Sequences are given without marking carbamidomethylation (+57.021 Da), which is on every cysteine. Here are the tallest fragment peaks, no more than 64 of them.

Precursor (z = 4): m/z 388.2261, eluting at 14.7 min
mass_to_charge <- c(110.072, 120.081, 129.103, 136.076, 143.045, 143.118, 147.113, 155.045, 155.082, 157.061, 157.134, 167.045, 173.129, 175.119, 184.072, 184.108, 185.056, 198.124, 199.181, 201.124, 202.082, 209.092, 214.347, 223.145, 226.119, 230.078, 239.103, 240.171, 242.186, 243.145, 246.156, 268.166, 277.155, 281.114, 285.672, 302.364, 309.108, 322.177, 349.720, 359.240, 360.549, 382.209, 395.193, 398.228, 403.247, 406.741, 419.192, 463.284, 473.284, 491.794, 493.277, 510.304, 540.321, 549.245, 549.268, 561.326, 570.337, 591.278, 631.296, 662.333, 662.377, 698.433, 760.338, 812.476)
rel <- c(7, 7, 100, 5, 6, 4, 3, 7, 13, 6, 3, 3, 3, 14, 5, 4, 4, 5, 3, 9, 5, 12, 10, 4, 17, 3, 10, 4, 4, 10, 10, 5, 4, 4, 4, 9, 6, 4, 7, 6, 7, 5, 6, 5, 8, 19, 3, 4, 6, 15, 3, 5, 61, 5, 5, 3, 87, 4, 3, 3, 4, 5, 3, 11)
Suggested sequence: NDLKPGINKPNIAR
How sure: 99%
Mods: none | Formula: C67H116N22O20 | Monoisotopic mass: 1548.8736 Da | Explained intensity: 52% | Protein match: Type 4 coupling protein DotL (dotL, Q5ZYC6) | Taxon: Legionella pneumophila | Precursor neutral mass: 1548.875 Da | Order taken from the database: N1-D2
Peak annotations:
  175.119 y1 +R
  246.156 y2 +A
  359.240 y3 +I
  473.284 y4 +N
  570.337 y5 +P
  285.672 y5++
  698.433 y6 +K
  349.720 y6++
  812.476 y7 +N
  406.741 y7++
  463.284 y8++ +I
  491.794 y9++ +G
  540.321 y10++ +P
  360.549 y10+++
  403.247 y11+++ +K
  230.078 b2 +ND
  277.155 y5-NH3++
  398.228 y7-NH3++
  202.082 a2
  155.082 internal-PG
  242.186 internal-LK
  243.145 internal-NK
  268.166 internal-PGI
  382.209 internal-PGIN
  510.304 internal-PGINK

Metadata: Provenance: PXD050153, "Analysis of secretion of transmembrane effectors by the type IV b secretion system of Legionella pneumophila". This sample is of Legionella pneumophila origin. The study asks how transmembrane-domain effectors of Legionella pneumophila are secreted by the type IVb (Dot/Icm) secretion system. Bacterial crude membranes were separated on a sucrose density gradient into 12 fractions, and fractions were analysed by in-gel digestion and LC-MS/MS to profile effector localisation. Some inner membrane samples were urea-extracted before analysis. The enzyme used for digestion was trypsin. Instrument = Q Exactive; fragmentation = HCD.